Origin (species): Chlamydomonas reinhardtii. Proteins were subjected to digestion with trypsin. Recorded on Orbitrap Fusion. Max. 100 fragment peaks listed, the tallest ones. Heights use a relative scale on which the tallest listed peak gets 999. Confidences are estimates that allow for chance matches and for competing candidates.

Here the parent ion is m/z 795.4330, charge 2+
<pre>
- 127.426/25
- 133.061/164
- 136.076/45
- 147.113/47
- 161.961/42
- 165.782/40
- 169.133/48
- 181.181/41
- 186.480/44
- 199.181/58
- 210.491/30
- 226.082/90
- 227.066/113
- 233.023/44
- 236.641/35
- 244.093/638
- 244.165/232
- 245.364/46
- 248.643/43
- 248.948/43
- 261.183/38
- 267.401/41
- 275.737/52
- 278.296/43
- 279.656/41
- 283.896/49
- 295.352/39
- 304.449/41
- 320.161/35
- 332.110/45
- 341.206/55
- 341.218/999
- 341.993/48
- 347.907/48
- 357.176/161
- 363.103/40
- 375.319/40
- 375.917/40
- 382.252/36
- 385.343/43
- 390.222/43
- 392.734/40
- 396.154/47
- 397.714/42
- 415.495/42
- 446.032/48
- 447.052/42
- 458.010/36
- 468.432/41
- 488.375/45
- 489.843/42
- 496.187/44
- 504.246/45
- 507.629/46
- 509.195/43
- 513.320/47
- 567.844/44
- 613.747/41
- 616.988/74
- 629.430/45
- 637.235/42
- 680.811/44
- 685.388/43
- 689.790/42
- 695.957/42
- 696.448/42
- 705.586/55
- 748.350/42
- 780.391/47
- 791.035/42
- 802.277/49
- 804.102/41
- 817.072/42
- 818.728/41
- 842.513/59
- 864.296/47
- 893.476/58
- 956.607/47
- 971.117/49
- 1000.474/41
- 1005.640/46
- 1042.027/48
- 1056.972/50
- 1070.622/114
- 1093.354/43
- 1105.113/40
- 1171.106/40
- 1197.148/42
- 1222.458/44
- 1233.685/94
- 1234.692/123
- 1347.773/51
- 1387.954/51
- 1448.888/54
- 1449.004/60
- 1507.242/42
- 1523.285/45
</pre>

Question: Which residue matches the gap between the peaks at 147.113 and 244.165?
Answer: The gap amounts to 97.052; the matching residue is proline (P) at residue mass 97.053.

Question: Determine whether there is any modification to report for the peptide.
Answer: None to report.

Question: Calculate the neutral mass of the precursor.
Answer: It comes to 1588.851 Da, via (m/z − 1.00728) × 2.

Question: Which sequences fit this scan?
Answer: DQIYDIFQLLPPK [0.99]

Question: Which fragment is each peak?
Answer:
ion	m/z
Y immonium	136.076
y1	147.113
b2-H2O	226.082
b2-NH3	227.066
b2	244.093
y2	244.165
y3	341.218
b3	357.176
int. DIFQ	504.246
b6	748.350
y7	842.513
y9	1070.622
y10	1233.685
y10+i	1234.692

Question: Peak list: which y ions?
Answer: y1, y2, y3, y7, y9 and y10.

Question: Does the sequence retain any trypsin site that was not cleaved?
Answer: No site was missed.

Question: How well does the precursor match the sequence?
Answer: Computed m/z 795.4323, giving +0.9 ppm error.

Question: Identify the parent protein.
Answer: RNA helicase (CHLRE_06g298650v5, A0A2K3DQS2), residues 252 to 264.